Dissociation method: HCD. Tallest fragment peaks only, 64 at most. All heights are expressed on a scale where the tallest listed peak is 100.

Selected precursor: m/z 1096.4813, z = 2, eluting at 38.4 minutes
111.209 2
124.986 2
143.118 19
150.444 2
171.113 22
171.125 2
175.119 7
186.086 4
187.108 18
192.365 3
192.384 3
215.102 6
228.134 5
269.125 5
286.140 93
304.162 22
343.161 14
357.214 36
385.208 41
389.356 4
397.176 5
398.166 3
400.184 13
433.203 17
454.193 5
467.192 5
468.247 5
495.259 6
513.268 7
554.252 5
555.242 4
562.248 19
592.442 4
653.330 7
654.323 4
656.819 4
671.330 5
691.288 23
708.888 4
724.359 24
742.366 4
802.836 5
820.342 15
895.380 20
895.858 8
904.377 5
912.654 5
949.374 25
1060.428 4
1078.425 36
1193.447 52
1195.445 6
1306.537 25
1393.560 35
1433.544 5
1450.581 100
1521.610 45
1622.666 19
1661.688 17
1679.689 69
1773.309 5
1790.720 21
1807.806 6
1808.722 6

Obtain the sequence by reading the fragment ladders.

Neutral precursor mass: 2190.948 Da, from m/z 1096.4813 at charge 2+.

y ladder, read from the C-terminal end, beginning with water plus a proton (19.018):
y1 175.119: +156.101 = R
y2 304.162: +129.043 = E
y3 433.203: +129.041 = E
y4 562.248: +129.045 = E
y5 691.288: +129.040 = E
y7 949.374: +258.086 = a mass that would fit E + E
y8 1078.425: +129.051 = E
y9 1193.447: +115.022 = D
y10 1306.537: +113.090 = L/I
y11 1393.560: +87.023 = S
y12 1450.581: +57.021 = G
y13 1521.610: +71.029 = A
y14 1622.666: +101.056 = T
y15 1679.689: +57.023 = G
Remaining mass between the last y ion and MH+: 512.27 = a stretch that the mass alone does not identify

b series, reading in from the N-terminus, initial value a proton (1.007):
b2 171.113: +170.106 = perhaps A + V, or G + L/I (order unknown)
b3 286.140: +115.027 = D
b4 385.208: +99.068 = V
b5 513.268: +128.060 = Q
b7 671.330: +158.062 = perhaps A + S, or G + T (order unknown)
b8 742.366: +71.036 = A

Reading, N- to C-terminus: [170.106]DVQGTAGSLDE[258.086]EEEER (unresolved stretches are given as masses). Each L may be isoleucine.

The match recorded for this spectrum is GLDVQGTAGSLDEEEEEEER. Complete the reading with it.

170.106 Da is GL, whose residues add up to 170.106.
258.086 Da is EE, whose residues add up to 258.085.
Whole peptide: calculated 2190.940 Da, measured 2190.948.

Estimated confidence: very strong
Ions assigned: {"y1": 175.119, "y2": 304.162, "y3": 433.203, "y4": 562.248, "y5": 691.288, "y7": 949.374, "y8": 1078.425, "y9": 1193.447, "y10": 1306.537, "y11": 1393.560, "y12": 1450.581, "y13": 1521.610, "y14": 1622.666, "y15": 1679.689, "y16^2": 904.377, "b2": 171.113, "b3": 286.140, "b4": 385.208, "b5": 513.268, "b7": 671.330, "b8": 742.366, "y12-NH3": 1433.544, "y14-H2O^2": 802.836, "y15-H2O": 1661.688, "y16-NH3": 1790.720, "y16-H2O^2": 895.380, "y16-NH3^2": 895.858, "b5-H2O": 495.259, "b7-H2O": 653.330, "b8-H2O": 724.359, "a2": 143.118, "a4": 357.214, "int. QG": 186.086, "int. DV-CO": 187.108, "int. DV": 215.102, "int. VQ": 228.134, "int. DVQ": 343.161, "int. DVQG": 400.184}